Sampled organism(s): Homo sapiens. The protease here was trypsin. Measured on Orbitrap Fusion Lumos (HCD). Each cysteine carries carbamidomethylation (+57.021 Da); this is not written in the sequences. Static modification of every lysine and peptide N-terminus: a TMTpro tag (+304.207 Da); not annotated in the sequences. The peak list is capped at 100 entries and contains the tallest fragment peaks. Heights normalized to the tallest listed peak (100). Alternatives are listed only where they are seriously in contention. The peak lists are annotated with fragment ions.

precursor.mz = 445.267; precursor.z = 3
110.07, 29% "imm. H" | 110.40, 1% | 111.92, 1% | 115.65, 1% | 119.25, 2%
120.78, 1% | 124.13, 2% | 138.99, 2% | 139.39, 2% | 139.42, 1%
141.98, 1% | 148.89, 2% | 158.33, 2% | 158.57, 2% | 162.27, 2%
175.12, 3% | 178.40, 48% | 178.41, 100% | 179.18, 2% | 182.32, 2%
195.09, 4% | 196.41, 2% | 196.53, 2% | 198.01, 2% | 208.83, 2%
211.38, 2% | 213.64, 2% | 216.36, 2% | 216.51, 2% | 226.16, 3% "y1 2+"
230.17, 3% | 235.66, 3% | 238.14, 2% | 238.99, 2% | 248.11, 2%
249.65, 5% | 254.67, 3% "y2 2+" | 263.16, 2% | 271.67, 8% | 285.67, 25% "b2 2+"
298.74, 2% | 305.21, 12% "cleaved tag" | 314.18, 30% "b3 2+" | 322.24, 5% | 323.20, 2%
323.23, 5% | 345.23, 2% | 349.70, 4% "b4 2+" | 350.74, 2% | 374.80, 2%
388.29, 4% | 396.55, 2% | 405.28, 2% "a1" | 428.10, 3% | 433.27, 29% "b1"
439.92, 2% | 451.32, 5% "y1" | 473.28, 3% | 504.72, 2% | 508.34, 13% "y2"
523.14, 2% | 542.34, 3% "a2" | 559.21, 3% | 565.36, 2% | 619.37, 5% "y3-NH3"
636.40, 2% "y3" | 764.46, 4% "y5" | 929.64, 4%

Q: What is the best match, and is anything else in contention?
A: QHGAQGK (98%)